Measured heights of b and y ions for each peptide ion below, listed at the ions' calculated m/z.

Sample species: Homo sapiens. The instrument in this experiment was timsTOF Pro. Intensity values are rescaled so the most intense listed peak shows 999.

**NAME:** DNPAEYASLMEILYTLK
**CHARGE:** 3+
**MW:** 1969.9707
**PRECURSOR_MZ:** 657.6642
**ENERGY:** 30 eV
#m/z	I	assignment
524.308	999	y(4)
750.476	342	y(6)
879.519	639	y(7)
961.426	594	b(9)
1281.712	261	y(11)

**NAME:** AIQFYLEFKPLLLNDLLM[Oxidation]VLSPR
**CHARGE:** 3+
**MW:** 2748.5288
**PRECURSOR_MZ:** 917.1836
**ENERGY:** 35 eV
#m/z	I	assignment
272.172	697	y(2)
313.187	555	b(3)
359.204	736	y(3)
416.241	999	y(7)(2+)
460.255	307	b(4)
472.288	406	y(4)
472.784	599	y(8)(2+)
571.356	192	y(5)
623.319	395	b(5)
718.392	478	y(6)
732.419	724	b(12)(2+)
736.403	203	b(6)
805.471	577	y(14)(2+)
831.476	302	y(7)
903.495	340	b(15)(2+)
944.560	346	y(8)
1007.574	346	y(17)(2+)
1012.514	390	b(8)
1059.587	274	y(9)
1064.116	357	y(18)(2+)
1140.609	357	b(9)
1173.630	55	y(10)

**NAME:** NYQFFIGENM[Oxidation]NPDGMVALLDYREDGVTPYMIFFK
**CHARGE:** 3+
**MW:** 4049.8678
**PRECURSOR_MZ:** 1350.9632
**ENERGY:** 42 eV
#m/z	I	assignment
406.172	198	b(3)
553.241	425	b(4)
700.309	663	b(5)
801.903	910	y(13)(2+)
813.393	791	b(6)
883.435	999	y(14)(2+)
945.490	772	y(7)
999.457	307	b(8)

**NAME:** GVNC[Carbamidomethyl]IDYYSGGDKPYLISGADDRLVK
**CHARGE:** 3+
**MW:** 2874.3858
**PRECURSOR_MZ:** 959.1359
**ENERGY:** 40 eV
#m/z	I	assignment
373.214	999	y(6)(2+)
431.171	520	b(4)
480.759	712	y(9)(2+)
515.366	267	y(4)
537.301	664	y(10)(2+)
544.255	472	b(5)
630.393	609	y(5)
659.282	691	b(6)
723.901	719	y(13)(2+)
822.345	506	b(7)
946.000	588	y(18)(2+)
960.511	438	y(9)
1027.531	438	y(19)(2+)
1073.595	486	y(10)
1109.063	766	y(20)(2+)
1166.576	363	y(21)(2+)
1223.118	322	y(22)(2+)
1303.134	308	y(23)(2+)

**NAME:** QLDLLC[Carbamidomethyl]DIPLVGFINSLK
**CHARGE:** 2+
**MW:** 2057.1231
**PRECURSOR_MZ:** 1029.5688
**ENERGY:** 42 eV
#m/z	I	assignment
242.150	394	b(2)
357.177	558	b(3)
461.272	286	y(4)
470.261	216	b(4)
574.356	324	y(5)
583.345	708	b(5)
721.424	385	y(6)
743.376	497	b(6)
778.446	999	y(7)
858.403	581	b(7)
877.514	230	y(8)
971.487	286	b(8)
990.598	113	y(9)
1087.651	661	y(10)
1181.623	422	b(10)
1200.735	281	y(11)
1280.692	413	b(11)
1315.762	108	y(12)
1475.793	220	y(13)

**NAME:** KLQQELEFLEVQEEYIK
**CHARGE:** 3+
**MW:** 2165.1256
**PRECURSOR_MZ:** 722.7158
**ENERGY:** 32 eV
#m/z	I	assignment
370.245	360	b(3)
423.260	658	y(3)
454.740	606	y(7)(2+)
498.303	185	b(4)
508.774	473	b(8)(2+)
519.261	644	y(8)(2+)
552.303	256	y(4)
565.316	502	b(9)(2+)
575.803	620	y(9)(2+)
627.346	303	b(5)
681.345	369	y(5)
740.430	455	b(6)
807.922	464	b(13)(2+)
809.404	999	y(6)
869.473	985	b(7)
908.472	331	y(7)
1016.541	426	b(8)
1019.523	270	y(16)(2+)
1037.515	251	y(8)
1129.625	421	b(9)
1150.599	525	y(9)

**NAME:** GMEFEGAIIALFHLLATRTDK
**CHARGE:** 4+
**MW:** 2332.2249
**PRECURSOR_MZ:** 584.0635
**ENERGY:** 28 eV
#m/z	I	assignment
465.180	392	b(4)
601.338	684	y(10)(2+)
657.880	361	y(11)(2+)
691.373	907	y(6)
693.399	515	y(12)(2+)
749.941	891	y(13)(2+)
804.457	553	y(7)
842.001	553	y(15)(2+)
870.512	784	y(16)(2+)
935.033	999	y(17)(2+)

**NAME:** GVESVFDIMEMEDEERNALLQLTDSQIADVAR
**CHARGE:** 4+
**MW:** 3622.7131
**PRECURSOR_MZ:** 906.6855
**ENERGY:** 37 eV
#m/z	I	assignment
286.140	604	b(3)
460.251	483	y(4)
472.240	435	b(5)
531.289	942	y(5)
538.273	870	y(10)(2+)
619.309	790	b(6)
644.373	330	y(6)
734.336	596	b(7)
772.431	483	y(7)
847.420	532	b(8)
859.463	765	y(8)
974.490	620	y(9)
978.460	443	b(9)
1005.925	926	b(17)(2+)
1041.443	419	b(18)(2+)
1075.538	306	y(10)
1129.075	524	y(20)(2+)
1188.622	532	y(11)
1193.596	999	y(21)(2+)
1218.557	516	b(21)(2+)
1316.680	508	y(12)
1429.765	226	y(13)

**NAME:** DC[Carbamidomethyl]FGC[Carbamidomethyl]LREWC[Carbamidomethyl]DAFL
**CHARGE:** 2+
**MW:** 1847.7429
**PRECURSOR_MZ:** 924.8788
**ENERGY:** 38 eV
#m/z	I	assignment
276.065	999	b(2)
279.170	478	y(2)
350.207	484	y(3)
423.133	793	b(3)
465.234	448	y(4)
480.155	878	b(4)
625.265	436	y(5)
640.185	472	b(5)
753.269	497	b(6)
811.344	145	y(6)
909.371	605	b(7)
940.387	121	y(7)
1038.413	333	b(8)
1096.488	339	y(8)
1224.492	272	b(9)
1384.523	424	b(10)
1426.624	54	y(11)
1499.550	303	b(11)
1570.587	497	b(12)